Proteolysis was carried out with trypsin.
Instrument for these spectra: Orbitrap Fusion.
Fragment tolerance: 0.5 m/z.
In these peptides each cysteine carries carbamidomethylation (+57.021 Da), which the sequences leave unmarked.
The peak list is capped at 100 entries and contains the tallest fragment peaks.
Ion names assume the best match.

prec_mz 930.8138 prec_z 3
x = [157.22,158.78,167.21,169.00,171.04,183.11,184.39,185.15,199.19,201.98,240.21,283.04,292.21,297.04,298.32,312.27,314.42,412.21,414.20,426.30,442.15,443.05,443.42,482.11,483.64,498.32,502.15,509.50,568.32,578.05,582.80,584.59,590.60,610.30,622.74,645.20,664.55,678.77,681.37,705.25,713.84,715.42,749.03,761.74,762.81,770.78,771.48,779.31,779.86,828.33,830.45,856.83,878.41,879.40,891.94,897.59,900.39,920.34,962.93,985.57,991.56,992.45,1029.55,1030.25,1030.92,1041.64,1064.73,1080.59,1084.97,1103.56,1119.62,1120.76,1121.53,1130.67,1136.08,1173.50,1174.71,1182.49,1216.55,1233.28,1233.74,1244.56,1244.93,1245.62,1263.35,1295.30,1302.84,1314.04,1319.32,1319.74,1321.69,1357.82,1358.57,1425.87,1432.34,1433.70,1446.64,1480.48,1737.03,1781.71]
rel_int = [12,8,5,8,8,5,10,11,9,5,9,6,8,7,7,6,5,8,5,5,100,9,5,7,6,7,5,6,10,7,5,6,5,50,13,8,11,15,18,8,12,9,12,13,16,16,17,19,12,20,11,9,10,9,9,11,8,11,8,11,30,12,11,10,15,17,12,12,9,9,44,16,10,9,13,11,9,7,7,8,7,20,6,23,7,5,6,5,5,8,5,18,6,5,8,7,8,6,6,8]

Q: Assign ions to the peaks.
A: y(4) at 442.15, y(6) at 610.30, y(7) at 681.37, y(8) at 828.33, y(9) at 991.56, y(11) at 1119.62, y(13) at 1319.74, y(14) at 1433.70, b(2) at 185.15, b(3) at 298.32, b(5) at 502.15, b(10) at 1029.55, b(12) at 1244.56, b(12)^2 at 622.74, b(13) at 1357.82, b(15)^2 at 779.86, b(18)^2 at 900.39, y(22)-H2O^2 at 1136.08, b(2)-H2O at 167.21, b(15)-H2O^2 at 770.78, a(2) at 157.22, a(12) at 1216.55, b(18)-NH3^2 or b(18)-H2O^2 at 891.94, b(11) or b(22)-H2O^2 at 1130.67, y(4) 13C at 443.05, y(9) 13C at 992.45, y(11) 13C at 1120.76

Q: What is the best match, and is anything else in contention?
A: AIIGFHGFADTNLNSLGAYFAPAPPTK
ID confidence: near certain

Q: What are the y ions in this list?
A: y4, y6, y7, y8, y9, y11, y13 and y14.

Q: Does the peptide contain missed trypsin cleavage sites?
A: Missed cleavages: none.